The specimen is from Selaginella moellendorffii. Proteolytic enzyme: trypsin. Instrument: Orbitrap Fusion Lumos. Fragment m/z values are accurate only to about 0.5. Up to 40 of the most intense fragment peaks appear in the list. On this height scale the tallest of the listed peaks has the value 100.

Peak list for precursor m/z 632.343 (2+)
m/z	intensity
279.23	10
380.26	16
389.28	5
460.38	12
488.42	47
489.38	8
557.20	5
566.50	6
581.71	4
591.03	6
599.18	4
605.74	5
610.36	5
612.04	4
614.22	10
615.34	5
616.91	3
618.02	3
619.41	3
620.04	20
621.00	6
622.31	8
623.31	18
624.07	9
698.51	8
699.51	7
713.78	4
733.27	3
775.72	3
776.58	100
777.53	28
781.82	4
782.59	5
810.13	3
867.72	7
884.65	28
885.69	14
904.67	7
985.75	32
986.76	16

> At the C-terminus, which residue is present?
Tyrosine, written Y.

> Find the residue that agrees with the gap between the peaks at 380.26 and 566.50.
Difference 186.24, in line with tryptophan (W) (residue mass 186.08).

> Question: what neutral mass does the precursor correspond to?
1262.671 Da. Working: subtract the proton mass 1.00728 from the m/z, then multiply by 2.

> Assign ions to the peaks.
y2 +PY (279.23); y3 +T (380.26); y4 +W (566.50); y6 +PI (776.58); y8 +GA (904.67); b5 (488.42); b7 +PI (698.51); b8 +W (884.65); b9 +T (985.75); a4 (389.28); a5 (460.38); precursor-18(2+) (623.31); b5 iso1 (489.38); y6 iso1 (777.53); b8 iso1 (885.69); b9 iso1 (986.76)

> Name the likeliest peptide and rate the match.
1. LFVGAPIWTPY, firm, 99%